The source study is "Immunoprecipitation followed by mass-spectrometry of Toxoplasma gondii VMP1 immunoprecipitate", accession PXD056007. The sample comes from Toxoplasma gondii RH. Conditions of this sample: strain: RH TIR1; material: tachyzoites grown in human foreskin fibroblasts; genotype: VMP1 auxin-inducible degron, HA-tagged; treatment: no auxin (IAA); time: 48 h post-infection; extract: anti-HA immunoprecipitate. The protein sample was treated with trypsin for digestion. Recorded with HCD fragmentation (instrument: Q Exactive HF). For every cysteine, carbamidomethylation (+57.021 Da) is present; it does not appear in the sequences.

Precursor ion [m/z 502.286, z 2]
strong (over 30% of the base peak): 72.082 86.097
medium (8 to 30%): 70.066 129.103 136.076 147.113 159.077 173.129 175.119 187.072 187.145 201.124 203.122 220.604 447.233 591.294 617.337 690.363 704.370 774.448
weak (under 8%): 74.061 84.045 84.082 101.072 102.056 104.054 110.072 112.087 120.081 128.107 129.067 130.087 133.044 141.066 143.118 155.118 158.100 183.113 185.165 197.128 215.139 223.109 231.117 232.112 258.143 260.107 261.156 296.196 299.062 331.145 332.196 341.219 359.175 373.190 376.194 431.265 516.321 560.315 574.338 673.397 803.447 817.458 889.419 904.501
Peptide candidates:
#1 VTIVCVANK 99%
Modifications: only the fixed ones
Molecular formula: C43H78N12O13S
Share of listed intensity explained: 60%
Cleavages seen: 8 of 8
Specificity: one end was not made by the enzyme
Residues the ladder does not order: none
Interpreted peaks:
- 147.113: y1
- 261.156: y2
- 332.196: y3
- 431.265: y4
- 591.294: y5
- 690.363: y6
- 803.447: y7
- 904.501: y8
- 201.124: b2
- 129.103: y1-H2O
- 130.087: y1-NH3
- 183.113: b2-H2O
- 296.196: b3-H2O
- 173.129: a2
- 187.145: int. TI-CO
- 197.128: int. TI-H2O
- 215.139: int. TI
- 232.112: int. VC-CO
- 260.107: int. VC
- 331.145: int. CVA
- 359.175: int. VCV
- 373.190: int. IVC
- 72.082: imm. V
- 74.061: imm. T
- 84.082: imm. K-NH3
- 86.097: imm. L/I
- 133.044: imm. C(cam)